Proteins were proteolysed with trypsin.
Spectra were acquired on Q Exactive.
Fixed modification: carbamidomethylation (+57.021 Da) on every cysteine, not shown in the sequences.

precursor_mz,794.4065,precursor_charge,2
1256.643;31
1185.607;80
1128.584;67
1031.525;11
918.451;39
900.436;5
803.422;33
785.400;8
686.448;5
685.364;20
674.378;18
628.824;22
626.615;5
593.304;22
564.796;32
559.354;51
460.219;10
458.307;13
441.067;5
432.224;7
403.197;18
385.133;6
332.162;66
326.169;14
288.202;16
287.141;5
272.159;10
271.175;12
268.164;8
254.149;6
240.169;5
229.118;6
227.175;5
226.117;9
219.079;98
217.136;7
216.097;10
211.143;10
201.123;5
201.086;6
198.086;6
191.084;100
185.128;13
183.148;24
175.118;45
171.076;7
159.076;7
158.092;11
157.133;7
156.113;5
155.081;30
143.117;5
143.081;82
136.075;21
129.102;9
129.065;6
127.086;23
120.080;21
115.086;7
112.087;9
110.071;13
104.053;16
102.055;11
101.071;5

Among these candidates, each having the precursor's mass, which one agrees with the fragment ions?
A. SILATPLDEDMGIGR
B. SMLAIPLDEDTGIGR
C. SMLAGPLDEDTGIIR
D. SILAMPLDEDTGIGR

The answer is SMLAGPLDEDTGIIR, option C.

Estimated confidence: 0.99
Peak labels: 191.084 [a2], 219.079 [b2], 1185.607 [y11], 1128.584 [y10], 332.162 [b3], 559.354 [y5], 175.118 [y1], 918.451 [y8], 803.422 [y7], 564.796 [y10++], 1256.643 [y12], 155.081 [internal GP], 183.148 [internal PL-CO], 127.086 [internal GP-CO], 593.304 [y11++], 628.824 [y12++], 685.364 [y13++], 674.378 [y6], 403.197 [b4], 288.202 [y2], 104.053 [Imm-M], 326.169 [internal PLD], 185.128 [internal LA], 458.307 [y4], 271.175 [y2-NH3], 158.092 [y1-NH3], 1031.525 [y9], 102.055 [Imm-E], 460.219 [b5], 272.159 [internal TGI], 211.143 [internal PL], 226.117 [internal AGP], 112.087 [Imm-R-NH3], 268.164 [internal GPL], 159.076 [internal TG], 432.224 [a5], 157.133 [internal LA-CO], 129.065 [internal AG], 229.118 [internal LD], 254.149 [internal TGI-H2O], 101.071 [internal AG-CO], 227.175 [internal II], 201.123 [internal LD-CO], 900.436 [y8-H2O]